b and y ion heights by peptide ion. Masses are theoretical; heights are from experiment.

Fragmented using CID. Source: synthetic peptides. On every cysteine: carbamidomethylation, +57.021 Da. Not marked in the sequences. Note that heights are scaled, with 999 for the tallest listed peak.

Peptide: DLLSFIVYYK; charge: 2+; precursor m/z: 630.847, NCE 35
229.118 191 b2
310.176 191 y2
342.202 319 b3
343.200 64 y5(2+)
429.234 298 b4
460.250 42 y7(2+)
473.239 914 y3
516.792 276 y8(2+)
572.308 510 y4
573.334 128 y9(2+)
576.303 106 b5
685.392 404 y5
689.387 340 b6
788.455 638 b7
832.460 553 y6
919.492 999 y7
951.519 234 b8
1032.576 319 y8
1114.582 298 b9

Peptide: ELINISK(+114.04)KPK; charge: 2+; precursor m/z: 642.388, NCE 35
243.134 200 b2
244.166 200 y2
351.219 20 y5(2+)
356.218 70 b3
372.261 140 y3
456.761 80 b7(2+)
464.782 240 y7(2+)
470.261 250 b4
520.809 110 b8(2+)
521.324 719 y8(2+)
569.335 150 b9(2+)
577.866 340 y9(2+)
583.345 170 b5
614.398 420 y4
670.377 50 b6
701.430 999 y5
814.515 300 y6
912.515 100 b7
928.557 500 y7
1040.610 130 b8
1041.641 160 y8
1137.663 70 b9
1154.726 20 y9

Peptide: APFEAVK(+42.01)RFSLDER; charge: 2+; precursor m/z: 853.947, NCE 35
304.162 340 y2
419.188 10 y3
445.208 30 b4
516.245 10 b5
532.273 10 y4
615.314 20 b6
619.305 30 y5
631.846 110 y10(2+)
696.367 10 y11(2+)
702.370 20 b12(2+)
766.373 50 y6
766.891 30 b13(2+)
769.902 80 y12(2+)
785.419 20 b7
818.428 20 y13(2+)
941.520 30 b8
1088.589 30 b9
1092.580 30 y8
1175.621 30 b10
1288.705 30 b11
1403.732 999 b12
1532.774 70 b13

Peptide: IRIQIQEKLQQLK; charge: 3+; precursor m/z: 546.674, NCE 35
256.171 67 b4(2+)
260.197 67 y2
270.192 133 b2
312.713 100 b5(2+)
315.203 100 y5(2+)
376.742 100 b6(2+)
379.250 200 y6(2+)
383.277 33 b3
388.255 67 y3
441.264 200 b7(2+)
443.771 133 y7(2+)
505.311 133 b8(2+)
507.801 400 y8(2+)
511.335 999 b4
516.314 433 y4
561.853 333 b9(2+)
564.343 133 y9(2+)
624.419 633 b5
625.883 433 b10(2+)
628.372 233 y10(2+)
629.398 833 y5
684.914 333 y11(2+)
689.912 433 b11(2+)
746.454 400 b12(2+)
752.478 599 b6
757.493 266 y6
762.965 166 y12(2+)
881.520 500 b7
886.536 266 y7
1009.615 67 b8

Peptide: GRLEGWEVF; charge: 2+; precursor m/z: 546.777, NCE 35
166.086 140 y1
228.632 20 b4(2+)
265.155 110 y2
394.197 70 y3
414.704 60 b7(2+)
456.257 50 b4
464.238 999 b8(2+)
513.278 10 b5
518.267 30 y8(2+)
637.298 10 y5
699.357 180 b6
828.400 270 b7
927.468 549 b8

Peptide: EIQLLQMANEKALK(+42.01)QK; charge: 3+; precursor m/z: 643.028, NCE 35
243.134 20 b2
371.193 40 b3
379.250 10 y6(2+)
443.771 30 y7(2+)
445.277 20 y3
484.277 30 b4
500.793 250 y8(2+)
536.311 190 y9(2+)
558.361 30 y4
597.361 50 b5
601.832 509 y10(2+)
629.398 30 y5
665.861 999 y11(2+)
722.403 789 y12(2+)
725.419 20 b6
778.945 649 y13(2+)
842.974 340 y14(2+)
856.460 10 b7
890.985 10 b15(2+)
927.497 20 b8

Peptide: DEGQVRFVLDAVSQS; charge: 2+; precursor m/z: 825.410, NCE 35
321.140 202 y3
420.209 63 y4
430.157 13 b4
491.246 63 y5
529.225 25 b5
580.291 25 b10(2+)
606.273 114 y6
615.809 215 b11(2+)
665.344 417 b12(2+)
685.326 76 b6
703.375 25 y13(2+)
708.859 101 b13(2+)
719.357 164 y7
767.897 38 y14(2+)
772.889 341 b14(2+)
832.395 25 b7
931.463 278 b8
965.494 38 y9
1044.547 379 b9
1121.595 63 y10
1159.574 253 b10
1220.663 25 y11
1230.611 266 b11
1329.680 999 b12
1416.712 152 b13

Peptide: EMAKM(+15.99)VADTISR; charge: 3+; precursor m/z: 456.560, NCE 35
238.645 100 y4(2+)
262.151 599 y2
296.158 100 y5(2+)
331.677 150 y6(2+)
353.667 100 b6(2+)
375.235 649 y3
381.211 50 y7(2+)
389.185 100 b7(2+)
446.699 350 b8(2+)
476.283 350 y4
497.223 100 b9(2+)
553.765 100 b10(2+)
591.310 999 y5
662.347 350 y6

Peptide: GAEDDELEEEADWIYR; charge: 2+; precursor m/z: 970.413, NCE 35
338.182 310 y2
373.135 40 b4
451.266 470 y3
488.162 40 b5
617.205 90 b6
637.346 669 y4
730.289 260 b7
752.373 689 y5
823.410 739 y6
841.863 140 y13(2+)
859.332 350 b8
906.384 90 y14(2+)
941.903 50 y15(2+)
952.452 869 y7
988.374 170 b9
1081.495 999 y8
1117.417 370 b10
1188.454 400 b11
1210.537 959 y9
1303.481 420 b12
1323.622 460 y10
1452.664 120 y11
1489.560 410 b13
1567.691 90 y12
1602.644 430 b14
1682.718 60 y13
1765.708 170 b15

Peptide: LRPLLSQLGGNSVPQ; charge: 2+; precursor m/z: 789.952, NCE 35
244.129 320 y2
270.192 30 b2
343.198 20 y3
480.329 20 b4
518.319 10 b10(2+)
575.341 20 b11(2+)
593.413 80 b5
601.294 30 y6
618.857 20 b12(2+)
658.315 30 y7
668.391 220 b13(2+)
680.445 30 b6
716.917 70 b14(2+)
733.410 40 y14(2+)
771.400 130 y8
808.504 30 b7
899.458 10 y9
921.588 60 b8
978.609 20 b9
986.490 30 y10
1035.631 20 b10
1099.574 10 y11
1149.674 20 b11
1236.706 30 b12
1309.711 70 y13
1335.774 999 b13

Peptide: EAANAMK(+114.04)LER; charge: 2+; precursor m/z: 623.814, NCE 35
175.119 20 y1
201.087 40 b2
272.124 30 b3
304.162 400 y2
386.167 40 b4
395.716 30 y5(2+)
417.246 769 y3
431.234 60 y6(2+)
457.204 110 b5
488.256 380 y7(2+)
523.774 999 y8(2+)
536.758 20 b9(2+)
559.293 220 y9(2+)
588.245 110 b6
659.383 679 y4
790.424 909 y5
830.383 250 b7
861.461 460 y6
943.467 170 b8
975.504 260 y7
1046.541 60 y8
1072.509 270 b9

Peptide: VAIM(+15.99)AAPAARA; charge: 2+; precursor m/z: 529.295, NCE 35
171.113 20 b2
246.156 60 y2
284.197 60 b3
317.193 20 y3
388.230 120 y4
431.232 150 b4
444.242 999 y9(2+)
484.771 200 b10(2+)
485.283 899 y5
502.269 190 b5
556.320 280 y6
573.307 400 b6
627.357 310 y7
670.359 20 b7
741.396 20 b8
774.393 220 y8
812.433 80 b9
887.477 40 y9

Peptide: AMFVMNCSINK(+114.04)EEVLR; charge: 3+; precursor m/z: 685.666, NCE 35
203.085 30 b2
288.203 20 y2
350.153 100 b3
387.271 20 y3
444.251 90 y6(2+)
449.222 70 b4
501.272 90 y7(2+)
516.314 40 y4
557.814 60 y8(2+)
580.262 100 b5
601.330 60 y9(2+)
645.357 60 y5
694.305 10 b6
738.367 170 y11(2+)
770.341 10 b12(2+)
803.887 999 y12(2+)
834.863 20 b13(2+)
853.422 260 y13(2+)
854.336 440 b7
884.397 10 b14(2+)
887.495 10 y6
926.956 579 y14(2+)
940.939 10 b15(2+)
941.368 30 b8
992.476 10 y15(2+)
1001.537 20 y7
1054.452 20 b9
1168.495 20 b10

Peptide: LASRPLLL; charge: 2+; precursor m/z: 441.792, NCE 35
132.102 90 y1
185.128 220 b2
245.186 120 y2
319.703 20 b6(2+)
376.245 999 b7(2+)
428.262 150 b4
455.323 120 y4
611.424 20 y5
638.398 210 b6
698.456 709 y6
751.482 569 b7
769.493 90 y7